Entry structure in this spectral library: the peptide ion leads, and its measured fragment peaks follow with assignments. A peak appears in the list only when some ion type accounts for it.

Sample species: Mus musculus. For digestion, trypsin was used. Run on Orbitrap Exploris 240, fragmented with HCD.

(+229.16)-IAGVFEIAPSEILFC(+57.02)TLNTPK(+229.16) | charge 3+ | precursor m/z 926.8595
120.081   24 (Imm-F)
157.097   2 (int GV)
167.081   9 (int PS-H2O)
169.097   2 (int AP)
185.092   7 (int PS)
187.144   2 (int TL-CO)
215.139   3 (int TL)
216.098   5 (int NT)
217.082   3 (int SE)
228.134   6 (int LN)
230.170   26 (intact tag)
243.134   3 (int EI)
261.160   3 (int LF)
262.086   3 (int C(+57.02)T)
277.118   5 (int FE)
296.124   29 (int PSE-H2O)
308.106   3 (int FC(+57.02))
314.135   21 (int PSE)
329.182   4 (int TLN)
343.254   7 (b1)
376.276   21 (y1)
385.172   7 (int APSE)
414.291   5 (b2)
427.218   17 (int PSEI)
471.312   6 (b3)
473.328   92 (y2)
540.303   5 (int PSEIL)
542.387   5 (a4)
556.365   4 (y3-H2O)
570.381   26 (b4)
574.376   17 (y3)
670.408   8 (y4-H2O)
671.389   10 (y4-NH3)
688.419   31 (y4)
717.449   17 (b5)
784.474   2 (y5-NH3)
801.502   11 (y5)
818.500   3 (a6)
846.492   66 (b6)
884.539   2 (y6-H2O)
885.532   3 (y6-NH3)
902.551   13 (y6)
931.581   6 (a7)
959.576   59 (b7)
1030.613   100 (b8)
1045.561   3 (y7-NH3)
1062.582   10 (y7)
1191.640   3 (y8-H2O)
1209.652   7 (y8)
1214.698   2 (b10)
1322.734   3 (y9)
1343.741   12 (b11)
1456.826   5 (b12)
1569.912   3 (b13)
P(correct): 0.99

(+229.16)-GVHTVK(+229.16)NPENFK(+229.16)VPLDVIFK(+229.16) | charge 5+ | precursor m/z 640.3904
110.071   33 (Imm-H)
120.081   35 (Imm-F)
227.102   5 (int PE)
230.170   40 (intact tag)
262.163   8 (b3 2+)
262.176   5 (y2 2+)
303.681   5 (b4-H2O 2+)
312.687   9 (b4 2+)
326.171   13 (int PLD)
376.275   53 (y1)
386.260   12 (b2)
398.917   15 (b7 3+)
425.239   5 (int VPLD)
474.281   14 (b9 3+)
512.296   8 (b10 3+)
523.344   100 (y2)
540.850   12 (b6 2+)
597.871   22 (b7 2+)
619.376   5 (int NFK(+229.16))
636.428   26 (y3)
680.405   23 (b12 3+)
710.923   7 (b9 2+)
713.427   25 (b13 3+)
718.445   6 (int NFK(+229.16)V)
735.500   6 (y4)
767.939   6 (b10 2+)
821.815   68 (b16 3+)
850.525   5 (y5)
854.839   8 (b17 3+)
889.553   6 (y11 2+)
1060.661   7 (y7)
P(correct): 0.99